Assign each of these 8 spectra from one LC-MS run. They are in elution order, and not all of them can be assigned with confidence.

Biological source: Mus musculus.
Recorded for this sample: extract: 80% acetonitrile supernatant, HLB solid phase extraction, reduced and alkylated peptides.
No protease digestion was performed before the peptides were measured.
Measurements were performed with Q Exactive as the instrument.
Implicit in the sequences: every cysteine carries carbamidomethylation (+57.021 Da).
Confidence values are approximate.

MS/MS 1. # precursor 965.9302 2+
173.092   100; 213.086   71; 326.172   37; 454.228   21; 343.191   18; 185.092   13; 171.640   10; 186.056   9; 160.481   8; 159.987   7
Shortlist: unidentified

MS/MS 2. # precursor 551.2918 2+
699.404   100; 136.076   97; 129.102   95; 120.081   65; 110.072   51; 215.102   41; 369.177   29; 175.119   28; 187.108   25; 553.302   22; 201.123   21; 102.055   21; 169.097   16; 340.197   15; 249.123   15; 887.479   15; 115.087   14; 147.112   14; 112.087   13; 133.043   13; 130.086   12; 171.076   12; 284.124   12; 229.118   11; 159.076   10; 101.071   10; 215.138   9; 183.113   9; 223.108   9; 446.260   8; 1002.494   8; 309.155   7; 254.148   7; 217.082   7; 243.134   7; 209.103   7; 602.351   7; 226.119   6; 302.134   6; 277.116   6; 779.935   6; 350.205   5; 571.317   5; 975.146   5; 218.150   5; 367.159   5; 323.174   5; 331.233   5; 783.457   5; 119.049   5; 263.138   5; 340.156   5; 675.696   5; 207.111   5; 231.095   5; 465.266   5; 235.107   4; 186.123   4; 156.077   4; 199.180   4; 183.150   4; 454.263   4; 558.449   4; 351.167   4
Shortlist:
  VDSTPGVDLAK (firm)
Peak assignments: y1 = 147.112, y2 = 218.150, y3 = 331.233, y4 = 446.260, y6 = 602.351, y7 = 699.404, y7++ = 350.205, y9 = 887.479, b2 = 215.102, b3 = 302.134, y1-H2O = 129.102, y1-NH3 = 130.086, y2-NH3 = 201.123, b3-H2O = 284.124, a2 = 187.108, internal PGV = 254.148, internal PGVD = 369.177

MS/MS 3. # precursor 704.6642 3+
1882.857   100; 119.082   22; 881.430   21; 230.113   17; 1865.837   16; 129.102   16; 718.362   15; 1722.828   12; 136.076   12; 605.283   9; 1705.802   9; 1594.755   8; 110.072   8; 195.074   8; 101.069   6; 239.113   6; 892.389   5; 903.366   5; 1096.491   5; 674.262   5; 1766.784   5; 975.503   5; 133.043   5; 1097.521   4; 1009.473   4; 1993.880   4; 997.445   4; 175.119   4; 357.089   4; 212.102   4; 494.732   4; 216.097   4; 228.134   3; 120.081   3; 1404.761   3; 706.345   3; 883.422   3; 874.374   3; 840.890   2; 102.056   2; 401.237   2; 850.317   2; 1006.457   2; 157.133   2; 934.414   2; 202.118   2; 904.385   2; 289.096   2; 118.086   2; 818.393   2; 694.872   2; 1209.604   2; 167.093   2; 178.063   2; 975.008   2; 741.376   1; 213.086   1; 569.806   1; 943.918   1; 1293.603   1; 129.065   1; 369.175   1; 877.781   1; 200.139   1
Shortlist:
  TQCQNRDLSQYIRNCGV (firm)
Peak assignments: y1 = 118.086, y5 = 605.283, y6 = 718.362, y7 = 881.430, y8 = 1009.473, y10 = 1209.604, y13 = 1594.755, y14 = 1722.828, y15 = 1882.857, b2 = 230.113, b7 = 903.366, y14-NH3 = 1705.802, y15-NH3 = 1865.837, y16-NH3 = 1993.880, y16-NH3++ = 997.445, b2-H2O = 212.102, b2-NH3 = 213.086, a2 = 202.118, internal SQ = 216.097, internal QC = 289.096, Imm-Q = 101.069, Imm-C(cam) = 133.043, Imm-Y = 136.076

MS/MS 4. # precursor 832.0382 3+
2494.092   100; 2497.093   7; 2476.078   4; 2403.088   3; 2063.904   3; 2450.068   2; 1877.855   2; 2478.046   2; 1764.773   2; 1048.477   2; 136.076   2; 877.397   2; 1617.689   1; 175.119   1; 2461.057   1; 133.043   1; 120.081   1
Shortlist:
  CNRGELFYGTCAGPFLRCCR (good)
Peak assignments: y1 = 175.119, y13 = 1617.689, y14 = 1764.773, y15 = 1877.855, y17 = 2063.904, b7 = 877.397, y8-NH3 = 1048.477, a1 = 133.043, prec = 2494.092, Imm-F = 120.081, Imm-Y = 136.076

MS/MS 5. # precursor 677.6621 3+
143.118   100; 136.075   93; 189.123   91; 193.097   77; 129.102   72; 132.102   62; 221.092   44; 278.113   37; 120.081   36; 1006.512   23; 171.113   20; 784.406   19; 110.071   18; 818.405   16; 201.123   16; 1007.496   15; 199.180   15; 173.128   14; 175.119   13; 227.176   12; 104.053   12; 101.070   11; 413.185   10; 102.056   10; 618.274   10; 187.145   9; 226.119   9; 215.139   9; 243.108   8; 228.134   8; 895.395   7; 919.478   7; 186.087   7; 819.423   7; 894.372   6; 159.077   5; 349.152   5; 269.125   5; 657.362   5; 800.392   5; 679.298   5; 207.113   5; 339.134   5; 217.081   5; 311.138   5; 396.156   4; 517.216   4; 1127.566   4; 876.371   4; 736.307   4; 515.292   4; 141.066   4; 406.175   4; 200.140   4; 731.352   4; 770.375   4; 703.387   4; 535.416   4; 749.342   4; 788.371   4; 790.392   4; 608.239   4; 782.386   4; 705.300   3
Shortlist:
  GYGYGQGAGTLSTDKGESLGI (good)
Peak assignments: y1 = 132.102, y2 = 189.123, y9 = 919.478, y10 = 1006.512, b2 = 221.092, b3 = 278.113, y2-H2O = 171.113, b8-H2O = 736.307, b10-H2O = 894.372, a2 = 193.097, internal GT-H2O = 141.066, internal GT = 159.077, internal LS-CO = 173.128, internal GQ = 186.087, internal TL-CO = 187.145, internal LS = 201.123, internal TL = 215.139, internal TD = 217.081, internal GQG = 243.108, internal YGQ = 349.152, internal GYGQ = 406.175, Imm-Q = 101.070, Imm-E = 102.056, Imm-Y = 136.075

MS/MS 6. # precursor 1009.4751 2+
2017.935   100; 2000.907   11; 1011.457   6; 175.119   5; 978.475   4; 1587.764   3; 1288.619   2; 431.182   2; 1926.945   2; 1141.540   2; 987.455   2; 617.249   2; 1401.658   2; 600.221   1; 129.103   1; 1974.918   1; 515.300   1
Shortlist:
  CNRGELFYGTCAGPFLR (good)
Peak assignments: y1 = 175.119, y9 = 978.475, y10 = 1141.540, y11 = 1288.619, y14 = 1587.764, b3 = 431.182, b5 = 617.249, y4-NH3 = 515.300, b5-NH3 = 600.221, prec = 2017.935

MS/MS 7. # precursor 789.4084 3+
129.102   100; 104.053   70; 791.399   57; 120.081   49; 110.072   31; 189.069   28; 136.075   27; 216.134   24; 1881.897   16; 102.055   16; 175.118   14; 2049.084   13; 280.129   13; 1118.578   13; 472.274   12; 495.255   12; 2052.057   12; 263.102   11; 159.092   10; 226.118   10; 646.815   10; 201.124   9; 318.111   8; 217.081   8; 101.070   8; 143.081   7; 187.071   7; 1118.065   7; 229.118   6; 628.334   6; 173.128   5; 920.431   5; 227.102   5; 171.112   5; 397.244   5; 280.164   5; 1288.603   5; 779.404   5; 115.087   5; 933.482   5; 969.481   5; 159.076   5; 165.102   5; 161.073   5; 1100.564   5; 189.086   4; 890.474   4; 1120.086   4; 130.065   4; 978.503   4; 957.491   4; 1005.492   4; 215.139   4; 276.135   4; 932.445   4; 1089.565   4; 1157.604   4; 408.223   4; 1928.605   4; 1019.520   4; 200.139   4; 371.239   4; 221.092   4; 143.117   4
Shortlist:
  MGESDDSILRLAKADGIVSKNF (good)
Peak assignments: y2 = 280.129, y3 = 408.223, y4 = 495.255, y19 = 2049.084, y20++ = 1089.565, b2 = 189.069, b3 = 318.111, y2-NH3 = 263.102, a2 = 161.073, Imm-E = 102.055, Imm-M = 104.053, Imm-F = 120.081

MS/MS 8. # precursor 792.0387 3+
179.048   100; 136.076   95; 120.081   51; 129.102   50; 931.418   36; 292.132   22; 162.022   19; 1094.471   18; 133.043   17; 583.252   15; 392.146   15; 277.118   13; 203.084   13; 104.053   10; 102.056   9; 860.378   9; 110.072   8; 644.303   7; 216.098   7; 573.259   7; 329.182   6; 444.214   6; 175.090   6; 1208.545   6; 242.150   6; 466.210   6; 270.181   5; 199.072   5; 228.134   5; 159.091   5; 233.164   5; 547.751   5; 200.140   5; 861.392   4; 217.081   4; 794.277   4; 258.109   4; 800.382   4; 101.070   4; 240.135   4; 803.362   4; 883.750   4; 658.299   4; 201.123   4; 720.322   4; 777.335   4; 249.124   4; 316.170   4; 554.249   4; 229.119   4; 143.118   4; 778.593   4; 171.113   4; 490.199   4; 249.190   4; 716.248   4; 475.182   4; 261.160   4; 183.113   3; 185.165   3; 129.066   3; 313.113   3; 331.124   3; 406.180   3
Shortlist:
  MALQEASEAYLVGLFEDTNLC (good)
Peak assignments: y1 = 179.048, y2 = 292.132, y3 = 406.180, b2 = 203.084, b3 = 316.170, b6 = 644.303, b8 = 860.378, b9 = 931.418, b10 = 1094.471, y4-NH3 = 490.199, a2 = 175.090, internal GL-CO = 143.118, internal GL = 171.113, internal SE-H2O = 199.072, internal NL-CO = 200.140, internal TN = 216.098, internal SE = 217.081, internal NL = 228.134, internal LF-CO = 233.164, internal LQ = 242.150, internal FE-CO = 249.124, internal QE = 258.109, internal LF = 261.160, internal LVG = 270.181, internal FE = 277.118, internal DTN-H2O = 313.113, internal TNL = 329.182, internal DTN = 331.124, internal FED = 392.146, Imm-Q = 101.070, Imm-E = 102.056, Imm-M = 104.053, Imm-F = 120.081, Imm-C(cam) = 133.043, Imm-Y = 136.076